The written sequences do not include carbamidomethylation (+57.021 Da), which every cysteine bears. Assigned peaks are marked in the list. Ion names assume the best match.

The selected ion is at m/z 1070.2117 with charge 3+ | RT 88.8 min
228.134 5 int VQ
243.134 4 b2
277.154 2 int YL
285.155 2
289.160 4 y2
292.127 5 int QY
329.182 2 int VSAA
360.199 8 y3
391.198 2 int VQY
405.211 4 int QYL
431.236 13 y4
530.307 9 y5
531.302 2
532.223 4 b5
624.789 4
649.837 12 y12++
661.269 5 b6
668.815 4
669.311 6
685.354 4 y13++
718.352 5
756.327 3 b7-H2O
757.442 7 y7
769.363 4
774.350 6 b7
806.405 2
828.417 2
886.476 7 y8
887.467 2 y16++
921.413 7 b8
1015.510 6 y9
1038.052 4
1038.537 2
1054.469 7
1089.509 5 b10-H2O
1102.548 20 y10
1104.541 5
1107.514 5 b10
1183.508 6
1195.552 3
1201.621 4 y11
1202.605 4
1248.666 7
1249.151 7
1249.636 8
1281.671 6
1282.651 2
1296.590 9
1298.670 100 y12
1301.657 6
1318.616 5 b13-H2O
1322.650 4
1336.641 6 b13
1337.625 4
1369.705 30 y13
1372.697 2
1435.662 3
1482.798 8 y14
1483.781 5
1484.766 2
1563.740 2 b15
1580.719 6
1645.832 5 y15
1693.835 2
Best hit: LESSDELFSVSAAVQYLAPVSEENIVAANR, 0.90
Modifications: none
Formula: C140H222N36O50
Calculated monoisotopic mass: 3207.5936 Da
Explained intensity: 70%
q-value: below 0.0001
Protein match: Methionine--tRNA ligase, cytoplasmic (100118578, A0A7M7LKN2)
Location: 47-76

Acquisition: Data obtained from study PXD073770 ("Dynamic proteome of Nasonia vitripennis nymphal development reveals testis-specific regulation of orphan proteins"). Sample: Nasonia vitripennis. Digestion enzyme: trypsin. The instrument used was Q Exactive HF.